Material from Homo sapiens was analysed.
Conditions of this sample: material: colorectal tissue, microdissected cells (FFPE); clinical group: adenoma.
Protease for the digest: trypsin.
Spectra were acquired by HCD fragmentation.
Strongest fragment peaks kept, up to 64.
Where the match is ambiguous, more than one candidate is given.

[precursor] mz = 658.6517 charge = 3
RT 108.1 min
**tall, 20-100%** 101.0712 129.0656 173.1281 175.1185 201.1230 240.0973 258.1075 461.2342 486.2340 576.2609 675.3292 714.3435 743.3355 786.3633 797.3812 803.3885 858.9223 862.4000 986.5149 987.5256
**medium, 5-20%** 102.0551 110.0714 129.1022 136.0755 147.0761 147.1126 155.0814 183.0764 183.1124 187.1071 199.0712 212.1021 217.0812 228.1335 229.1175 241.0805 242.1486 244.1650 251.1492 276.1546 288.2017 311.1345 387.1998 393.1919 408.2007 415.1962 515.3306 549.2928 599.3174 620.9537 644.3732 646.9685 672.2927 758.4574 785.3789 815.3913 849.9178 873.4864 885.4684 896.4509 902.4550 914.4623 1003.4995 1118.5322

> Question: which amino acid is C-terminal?
It is lysine (K).

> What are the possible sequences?
EQPPGYAIDTVQVN[Deamidated]GQEK
Posterior probability: 0.99
Other candidates: none found

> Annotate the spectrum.
147.1126 (y(1)) | 276.1546 (y(2)) | 461.2342 (y(4)) | 576.2609 (y(5)) | 675.3292 (y(6)) | 803.3885 (y(7)) | 902.4550 (y(8)) | 1003.4995 (y(9)) | 1118.5322 (y(10)) | 858.9223 (y(16)^2) | 258.1075 (b(2)) | 672.2927 (b(6)) | 743.3355 (b(7)) | 129.1022 (y(1)-H2O) | 785.3789 (y(7)-H2O) | 786.3633 (y(7)-NH3) | 393.1919 (y(7)-H2O^2) | 849.9178 (y(16)-H2O^2) | 240.0973 (b(2)-H2O) | 241.0805 (b(2)-NH3) | 102.0551 (a(1)) | 155.0814 (internal PG) | 173.1281 (internal TV-CO) | 183.1124 (internal TV-H2O) | 199.0712 (internal DT-H2O) | 201.1230 (internal TV) | 217.0812 (internal DT) | 228.1335 (internal VQ) | 229.1175 (internal ID) | 415.1962 (internal PPGY) | 486.2340 (internal PPGYA) | 599.3174 (internal PPGYAI) | 101.0712 (Q immonium) | 136.0755 (Y immonium)

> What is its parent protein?
Mitochondrial Rho GTPase 2 (RHOT2, Q8IXI1), residues 448 to 465.

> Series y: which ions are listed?
y1, y2, y4, y5, y6, y7, y8, y9, y10 and y16.

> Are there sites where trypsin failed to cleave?
None were missed.

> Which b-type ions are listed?
b2, b6 and b7.